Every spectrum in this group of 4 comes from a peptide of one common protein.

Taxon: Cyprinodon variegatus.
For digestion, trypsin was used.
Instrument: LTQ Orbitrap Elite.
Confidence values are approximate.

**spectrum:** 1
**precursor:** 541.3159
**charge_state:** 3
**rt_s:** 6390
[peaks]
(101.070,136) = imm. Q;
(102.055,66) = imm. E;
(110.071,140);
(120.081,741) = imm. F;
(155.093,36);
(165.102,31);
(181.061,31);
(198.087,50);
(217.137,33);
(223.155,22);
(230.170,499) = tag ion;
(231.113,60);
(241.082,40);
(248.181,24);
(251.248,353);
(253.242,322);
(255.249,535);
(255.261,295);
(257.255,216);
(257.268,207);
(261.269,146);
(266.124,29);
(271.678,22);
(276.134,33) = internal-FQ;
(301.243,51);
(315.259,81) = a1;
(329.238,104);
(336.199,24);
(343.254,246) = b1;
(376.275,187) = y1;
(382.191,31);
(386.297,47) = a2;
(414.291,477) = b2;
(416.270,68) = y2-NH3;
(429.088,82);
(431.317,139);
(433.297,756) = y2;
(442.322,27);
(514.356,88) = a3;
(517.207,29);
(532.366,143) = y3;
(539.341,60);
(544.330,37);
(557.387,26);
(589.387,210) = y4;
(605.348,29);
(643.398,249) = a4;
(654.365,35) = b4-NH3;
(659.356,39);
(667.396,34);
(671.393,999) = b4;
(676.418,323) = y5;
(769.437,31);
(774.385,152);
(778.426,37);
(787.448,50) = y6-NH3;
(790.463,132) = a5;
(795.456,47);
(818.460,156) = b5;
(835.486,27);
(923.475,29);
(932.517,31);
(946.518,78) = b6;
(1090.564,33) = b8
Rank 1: [TMT6plex]-LAQEFQSGVGK[TMT6plex]
Reliability: secure, 99%
Probably mixed in: [TMT6plex]-VSQDDVLMLHQQYK[TMT6plex] [z=4] - y2 539.341, b3 544.330, b4 659.356, y3 667.396, b5 774.385, y4 795.456, y5 932.517

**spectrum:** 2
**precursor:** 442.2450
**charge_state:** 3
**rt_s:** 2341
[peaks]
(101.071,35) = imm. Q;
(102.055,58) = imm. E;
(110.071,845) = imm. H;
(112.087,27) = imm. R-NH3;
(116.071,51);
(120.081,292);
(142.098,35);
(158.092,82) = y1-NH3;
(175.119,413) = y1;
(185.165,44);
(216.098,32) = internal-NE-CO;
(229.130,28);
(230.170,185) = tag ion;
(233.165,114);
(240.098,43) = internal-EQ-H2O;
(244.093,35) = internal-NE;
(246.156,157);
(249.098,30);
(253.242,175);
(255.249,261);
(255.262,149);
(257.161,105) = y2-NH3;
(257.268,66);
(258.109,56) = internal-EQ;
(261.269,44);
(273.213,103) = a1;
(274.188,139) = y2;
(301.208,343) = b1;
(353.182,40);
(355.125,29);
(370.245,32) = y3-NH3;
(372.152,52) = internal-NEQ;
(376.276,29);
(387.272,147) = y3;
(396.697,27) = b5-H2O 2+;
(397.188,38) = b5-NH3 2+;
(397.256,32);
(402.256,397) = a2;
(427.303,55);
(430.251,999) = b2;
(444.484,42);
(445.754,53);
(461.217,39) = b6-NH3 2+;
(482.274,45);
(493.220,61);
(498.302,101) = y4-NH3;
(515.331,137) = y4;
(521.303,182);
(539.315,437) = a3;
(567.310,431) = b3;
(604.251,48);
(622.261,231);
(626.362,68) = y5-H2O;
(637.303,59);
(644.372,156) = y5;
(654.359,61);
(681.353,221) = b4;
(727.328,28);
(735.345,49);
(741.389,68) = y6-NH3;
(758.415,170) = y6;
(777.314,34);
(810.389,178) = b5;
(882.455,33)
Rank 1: [TMT6plex]-AEHNEQLVR
Reliability: secure, 99%

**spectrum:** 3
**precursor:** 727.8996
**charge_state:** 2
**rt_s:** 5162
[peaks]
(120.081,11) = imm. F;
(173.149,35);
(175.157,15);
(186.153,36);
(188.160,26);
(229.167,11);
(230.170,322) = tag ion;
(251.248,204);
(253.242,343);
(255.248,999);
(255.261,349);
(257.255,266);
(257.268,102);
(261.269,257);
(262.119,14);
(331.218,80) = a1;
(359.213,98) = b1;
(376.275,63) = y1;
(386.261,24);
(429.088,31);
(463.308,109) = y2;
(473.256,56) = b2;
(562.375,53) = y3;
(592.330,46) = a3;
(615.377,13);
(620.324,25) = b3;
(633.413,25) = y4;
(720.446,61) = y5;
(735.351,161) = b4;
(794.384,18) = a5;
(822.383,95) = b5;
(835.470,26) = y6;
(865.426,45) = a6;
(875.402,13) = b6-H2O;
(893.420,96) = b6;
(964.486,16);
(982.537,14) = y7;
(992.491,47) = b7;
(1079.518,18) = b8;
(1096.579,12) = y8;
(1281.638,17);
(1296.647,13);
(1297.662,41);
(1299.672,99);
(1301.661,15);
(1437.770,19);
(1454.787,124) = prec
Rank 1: [TMT6plex]-ENFDSAVSK[TMT6plex]
Reliability: secure, 99%

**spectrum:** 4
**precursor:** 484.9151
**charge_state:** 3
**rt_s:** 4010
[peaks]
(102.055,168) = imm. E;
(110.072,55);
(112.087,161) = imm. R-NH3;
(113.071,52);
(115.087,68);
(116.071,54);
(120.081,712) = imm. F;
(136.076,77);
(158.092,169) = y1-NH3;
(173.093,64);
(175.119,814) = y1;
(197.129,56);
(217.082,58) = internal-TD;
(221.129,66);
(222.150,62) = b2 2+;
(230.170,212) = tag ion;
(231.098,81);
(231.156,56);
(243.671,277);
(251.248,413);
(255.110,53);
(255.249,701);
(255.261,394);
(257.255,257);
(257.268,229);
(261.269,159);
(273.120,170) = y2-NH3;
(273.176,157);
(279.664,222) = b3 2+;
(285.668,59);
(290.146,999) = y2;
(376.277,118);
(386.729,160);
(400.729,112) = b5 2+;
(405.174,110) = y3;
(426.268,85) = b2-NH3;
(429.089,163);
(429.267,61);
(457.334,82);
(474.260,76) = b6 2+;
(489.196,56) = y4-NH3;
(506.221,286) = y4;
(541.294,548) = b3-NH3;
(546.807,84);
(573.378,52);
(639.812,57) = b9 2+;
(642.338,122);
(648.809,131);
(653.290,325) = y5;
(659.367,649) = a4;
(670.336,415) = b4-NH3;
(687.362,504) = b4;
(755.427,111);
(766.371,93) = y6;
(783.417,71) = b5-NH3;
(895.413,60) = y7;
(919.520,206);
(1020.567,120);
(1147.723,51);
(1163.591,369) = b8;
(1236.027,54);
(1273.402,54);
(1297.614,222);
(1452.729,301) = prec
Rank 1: [TMT6plex]-GRDELFTDDR
Reliability: secure, 99%

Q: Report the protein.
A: Carnitine O-palmitoyltransferase 2, mitochondrial (A0A3Q2CFS4).

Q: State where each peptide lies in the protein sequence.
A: LAQEFQSGVGK (93-103), AEHNEQLVR (153-161), GRDELFTDDR (240-249), ENFDSAVSK (442-450).

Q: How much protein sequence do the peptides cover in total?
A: Coverage by residue: 39 of 667 (6%).